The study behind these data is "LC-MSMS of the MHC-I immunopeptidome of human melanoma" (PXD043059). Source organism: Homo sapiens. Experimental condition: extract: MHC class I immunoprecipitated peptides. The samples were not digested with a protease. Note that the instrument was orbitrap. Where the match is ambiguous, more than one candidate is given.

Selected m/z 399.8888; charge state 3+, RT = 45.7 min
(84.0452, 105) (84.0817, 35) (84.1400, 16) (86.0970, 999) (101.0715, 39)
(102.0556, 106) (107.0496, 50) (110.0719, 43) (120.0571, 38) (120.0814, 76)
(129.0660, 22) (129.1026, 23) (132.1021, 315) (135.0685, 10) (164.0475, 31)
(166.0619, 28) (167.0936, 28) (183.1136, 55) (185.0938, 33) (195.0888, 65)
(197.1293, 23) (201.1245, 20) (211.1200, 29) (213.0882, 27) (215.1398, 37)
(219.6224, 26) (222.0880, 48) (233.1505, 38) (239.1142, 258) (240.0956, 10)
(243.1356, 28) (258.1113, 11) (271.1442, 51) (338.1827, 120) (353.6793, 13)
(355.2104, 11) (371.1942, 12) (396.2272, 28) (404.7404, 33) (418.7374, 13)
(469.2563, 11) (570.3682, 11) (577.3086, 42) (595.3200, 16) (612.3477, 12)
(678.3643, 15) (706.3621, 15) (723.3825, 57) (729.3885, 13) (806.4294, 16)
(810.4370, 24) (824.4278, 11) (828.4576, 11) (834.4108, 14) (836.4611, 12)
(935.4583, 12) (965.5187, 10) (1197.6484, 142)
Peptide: THVKEQLETL, 0.99
Modified residues: none; Calculated mass: 1196.6401 Da; Error: +3.7 ppm; Source protein: Condensin-2 complex subunit H2 (NCAPH2, Q6IBW4); Location: 395-404; Protein's organism: Homo sapiens; Measured neutral mass: 1196.645 Da; Order taken from the database: T1-H2, K4-E5
Identified fragments:
86.0970 → immonium L/I
132.1021 → y1
239.1142 → b2
1197.6484 → prec
338.1827 → b3
102.0556 → immonium E
84.0452 → immonium E-H2O
723.3825 → b6
110.0719 → immonium H
577.3086 → b5-H2O
101.0715 → immonium Q
233.1505 → y2
215.1398 → y2-H2O
84.0817 → immonium K-NH3
211.1200 → a2
243.1356 → int. LE
595.3200 → b5
706.3621 → b6-NH3
418.7374 → b7²⁺
353.6793 → b6-NH3²⁺
836.4611 → b7
371.1942 → int. EQL
258.1113 → int. EQ
965.5187 → b8